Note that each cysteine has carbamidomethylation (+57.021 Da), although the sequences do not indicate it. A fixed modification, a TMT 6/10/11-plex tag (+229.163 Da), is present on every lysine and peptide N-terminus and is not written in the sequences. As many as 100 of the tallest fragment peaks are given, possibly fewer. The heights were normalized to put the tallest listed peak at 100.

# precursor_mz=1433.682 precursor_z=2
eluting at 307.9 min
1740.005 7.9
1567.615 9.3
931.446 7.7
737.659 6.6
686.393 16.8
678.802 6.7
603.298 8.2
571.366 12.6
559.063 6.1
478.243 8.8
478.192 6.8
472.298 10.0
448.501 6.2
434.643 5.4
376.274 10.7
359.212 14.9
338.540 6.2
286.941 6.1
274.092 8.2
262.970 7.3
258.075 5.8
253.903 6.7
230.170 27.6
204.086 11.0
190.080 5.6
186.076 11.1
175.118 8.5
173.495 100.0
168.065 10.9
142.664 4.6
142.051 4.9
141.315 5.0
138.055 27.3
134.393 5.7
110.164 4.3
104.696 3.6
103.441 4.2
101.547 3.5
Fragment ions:
  175.118 y1
  603.298 y4
  931.446 y7
  359.212 b1
  472.298 b2
  571.366 b3
  686.393 b4
  230.170 whole tag
Match: ELVDEEADEAYELLSQAENWQR
Conf.: good
Modifications: only the fixed ones
Elemental formula: C121[13C]4H189N30[15N]O46
Calculated mass: 2865.3508 Da
Matched intensity: 25%
Backbone bonds with an ion: 7 of 21
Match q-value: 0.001
Observed mass: 2865.349 Da

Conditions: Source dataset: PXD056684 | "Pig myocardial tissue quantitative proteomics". The sample comes from Sus scrofa domesticus. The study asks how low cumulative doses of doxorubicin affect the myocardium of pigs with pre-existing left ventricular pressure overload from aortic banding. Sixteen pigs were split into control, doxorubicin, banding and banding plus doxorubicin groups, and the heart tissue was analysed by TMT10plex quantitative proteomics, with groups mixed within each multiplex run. Conditions of this sample: strain: Large White; material: myocardial tissue. Proteolytic enzyme: trypsin. Instrument: Orbitrap Fusion, HCD.